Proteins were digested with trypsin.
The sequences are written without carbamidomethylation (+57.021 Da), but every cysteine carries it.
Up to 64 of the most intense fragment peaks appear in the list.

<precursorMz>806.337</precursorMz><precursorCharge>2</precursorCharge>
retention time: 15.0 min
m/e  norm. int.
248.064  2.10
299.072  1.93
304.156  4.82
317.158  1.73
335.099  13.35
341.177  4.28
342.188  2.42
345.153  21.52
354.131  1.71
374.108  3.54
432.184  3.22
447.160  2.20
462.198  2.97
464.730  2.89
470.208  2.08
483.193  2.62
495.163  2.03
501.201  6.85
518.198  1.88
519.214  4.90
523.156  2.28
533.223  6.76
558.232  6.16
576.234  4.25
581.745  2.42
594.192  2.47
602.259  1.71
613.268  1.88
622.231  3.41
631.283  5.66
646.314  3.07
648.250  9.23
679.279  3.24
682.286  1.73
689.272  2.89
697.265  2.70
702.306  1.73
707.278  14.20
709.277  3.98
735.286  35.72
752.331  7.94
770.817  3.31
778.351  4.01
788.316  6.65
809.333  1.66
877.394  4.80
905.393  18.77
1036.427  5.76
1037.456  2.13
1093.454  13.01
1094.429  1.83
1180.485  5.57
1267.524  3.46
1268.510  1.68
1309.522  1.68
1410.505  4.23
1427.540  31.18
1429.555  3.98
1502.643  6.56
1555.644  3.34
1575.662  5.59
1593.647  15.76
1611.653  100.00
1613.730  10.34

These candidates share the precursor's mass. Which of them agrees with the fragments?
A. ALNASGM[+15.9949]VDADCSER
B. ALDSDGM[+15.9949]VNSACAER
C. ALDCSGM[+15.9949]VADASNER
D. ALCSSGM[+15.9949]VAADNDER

D (ALCSSGM[+15.9949]VAADNDER). b and y ions that find a matching peak: 3 for A, 3 for B, 4 for C and 13 for D.

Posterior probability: 99%
Fragment annotation:
304.156  y2
317.158  a3
335.099  int(CSS)
345.153  b3
432.184  b4
501.201  b5-H2O
519.214  b5
533.223  y4
558.232  b6-H2O
576.234  b6
581.745  y11-H2O++
648.250  y5
770.817  y14++
1036.427  y9
1093.454  y10
1180.485  y11
1267.524  y12
1410.505  y13-NH3
1427.540  y13
1611.653  precursor